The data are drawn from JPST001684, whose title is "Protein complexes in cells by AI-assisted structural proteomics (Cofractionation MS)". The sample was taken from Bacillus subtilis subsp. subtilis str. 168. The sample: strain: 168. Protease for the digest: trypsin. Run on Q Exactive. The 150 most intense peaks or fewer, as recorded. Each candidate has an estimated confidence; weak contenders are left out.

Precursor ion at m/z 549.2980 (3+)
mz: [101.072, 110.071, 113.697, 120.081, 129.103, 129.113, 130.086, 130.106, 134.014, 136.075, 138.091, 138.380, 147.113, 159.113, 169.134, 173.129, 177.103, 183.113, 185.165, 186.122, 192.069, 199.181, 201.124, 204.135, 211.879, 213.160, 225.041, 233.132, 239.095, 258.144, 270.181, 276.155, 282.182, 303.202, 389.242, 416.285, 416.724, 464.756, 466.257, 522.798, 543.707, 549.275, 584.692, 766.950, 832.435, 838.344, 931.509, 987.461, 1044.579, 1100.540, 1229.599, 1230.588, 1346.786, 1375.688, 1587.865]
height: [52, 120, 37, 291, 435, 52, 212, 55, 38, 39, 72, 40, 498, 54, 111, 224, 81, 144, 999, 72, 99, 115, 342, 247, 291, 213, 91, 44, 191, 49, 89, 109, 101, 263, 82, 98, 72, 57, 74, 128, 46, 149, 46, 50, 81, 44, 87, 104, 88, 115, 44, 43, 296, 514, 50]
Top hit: QTRSELVESGIEGLK (confidence 75%); alternatively YIDERIGLEALPEK (confidence 5%)
The fragments do not clearly separate these candidates.
Matched peaks for the first candidate:
* 147.113 = y1
* 129.103 = y1-H2O
* 130.086 = y1-NH3
* 522.798 = y10 2+
* 1044.579 = y10
* 931.509 = y9
* 832.435 = y8
* 466.257 = y9 2+
* 416.724 = y8 2+
* 130.106 = y1-H2O isotope
* 159.113 = y3 2+
* 129.113 = imm R
* 101.072 = a1